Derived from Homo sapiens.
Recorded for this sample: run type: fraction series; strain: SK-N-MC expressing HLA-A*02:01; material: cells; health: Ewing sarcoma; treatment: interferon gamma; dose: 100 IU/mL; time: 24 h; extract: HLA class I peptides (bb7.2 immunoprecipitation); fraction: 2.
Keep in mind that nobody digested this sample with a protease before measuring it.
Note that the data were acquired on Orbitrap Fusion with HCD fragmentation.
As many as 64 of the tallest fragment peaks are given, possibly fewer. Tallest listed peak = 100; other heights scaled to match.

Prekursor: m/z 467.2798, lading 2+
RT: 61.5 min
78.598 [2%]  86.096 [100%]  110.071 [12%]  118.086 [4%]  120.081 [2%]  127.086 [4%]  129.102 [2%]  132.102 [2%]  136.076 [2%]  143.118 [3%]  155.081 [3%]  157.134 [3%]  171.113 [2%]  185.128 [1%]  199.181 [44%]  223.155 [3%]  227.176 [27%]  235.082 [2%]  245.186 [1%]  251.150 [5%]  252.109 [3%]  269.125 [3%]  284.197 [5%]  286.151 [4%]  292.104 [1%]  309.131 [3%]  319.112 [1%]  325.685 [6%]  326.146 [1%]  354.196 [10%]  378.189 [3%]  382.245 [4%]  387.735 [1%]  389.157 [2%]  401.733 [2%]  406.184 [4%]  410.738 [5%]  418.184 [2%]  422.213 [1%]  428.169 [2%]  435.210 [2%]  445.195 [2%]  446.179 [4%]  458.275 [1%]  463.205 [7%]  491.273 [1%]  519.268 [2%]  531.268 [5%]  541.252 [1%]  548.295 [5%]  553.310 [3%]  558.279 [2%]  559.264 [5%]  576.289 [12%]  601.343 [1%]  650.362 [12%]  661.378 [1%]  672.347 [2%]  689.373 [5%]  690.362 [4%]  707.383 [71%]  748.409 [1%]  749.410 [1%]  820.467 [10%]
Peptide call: ILGPGNHLL
Estimated probability: 99%
Theoretical neutral mass: 932.5444 Da; Explained intensity: 81%; Bond coverage: 7 of 8; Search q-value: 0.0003; Observed mass: 932.545 Da
Fragment annotation:
86.096,L/I immonium
110.071,H immonium
127.086,internal-GP-CO
132.102,y1
143.118,internal-LG-CO
155.081,internal-GP
171.113,internal-LG
199.181,a2
223.155,internal-HL-CO
227.176,b2
245.186,y2
251.150,internal-HL
252.109,internal-NH
269.125,internal-PGN
284.197,b3
309.131,internal-GNH
325.685,y6^2+
326.146,internal-GPGN
354.196,y7^2+
382.245,y3
401.733,b8^2+
406.184,internal-PGNH
410.738,y8^2+
422.213,internal-GNHL
458.275,p-H2O^2+
519.268,internal-PGNHL
553.310,y5
650.362,y6
661.378,a7
672.347,b7-NH3
689.373,b7
690.362,y7-NH3
707.383,y7
820.467,y8